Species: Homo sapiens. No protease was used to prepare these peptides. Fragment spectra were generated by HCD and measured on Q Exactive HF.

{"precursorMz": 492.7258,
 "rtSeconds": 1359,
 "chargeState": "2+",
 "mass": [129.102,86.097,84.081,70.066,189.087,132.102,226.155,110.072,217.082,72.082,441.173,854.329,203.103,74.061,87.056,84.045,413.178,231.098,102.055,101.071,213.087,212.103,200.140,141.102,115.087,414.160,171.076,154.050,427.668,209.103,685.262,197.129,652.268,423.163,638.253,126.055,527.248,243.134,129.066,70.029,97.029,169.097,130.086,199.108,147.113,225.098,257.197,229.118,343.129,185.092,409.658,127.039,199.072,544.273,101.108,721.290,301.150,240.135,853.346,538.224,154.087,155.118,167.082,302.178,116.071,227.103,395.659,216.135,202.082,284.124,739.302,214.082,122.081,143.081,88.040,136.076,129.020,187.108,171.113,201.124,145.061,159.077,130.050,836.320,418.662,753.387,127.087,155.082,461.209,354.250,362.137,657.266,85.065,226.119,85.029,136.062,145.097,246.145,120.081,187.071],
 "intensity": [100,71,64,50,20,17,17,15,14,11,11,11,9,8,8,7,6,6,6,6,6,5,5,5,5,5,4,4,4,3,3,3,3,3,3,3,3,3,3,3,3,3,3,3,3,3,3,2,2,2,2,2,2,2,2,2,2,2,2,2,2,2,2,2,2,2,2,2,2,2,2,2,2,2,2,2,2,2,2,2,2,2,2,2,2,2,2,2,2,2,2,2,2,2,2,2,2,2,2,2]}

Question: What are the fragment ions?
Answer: 132.102 [y1] | 246.145 [y2] | 544.273 [y5] | 217.082 [b2] | 441.173 [b4] | 538.224 [b5] | 652.268 [b6] | 739.302 [b7] | 853.346 [b8] | 229.118 [y2-NH3] | 527.248 [y5-NH3] | 199.072 [b2-H2O] | 423.163 [b4-H2O] | 721.290 [b7-H2O] | 836.320 [b8-NH3] | 418.662 [b8-NH3++] | 189.087 [a2] | 413.178 [a4] | 70.066 [P immonium] | 84.045 [E-H2O immonium] | 86.097 [L/I immonium] | 87.056 [N immonium] | 102.055 [E immonium] | 110.072 [H immonium]

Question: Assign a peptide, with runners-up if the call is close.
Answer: SESHPNSNL [confident]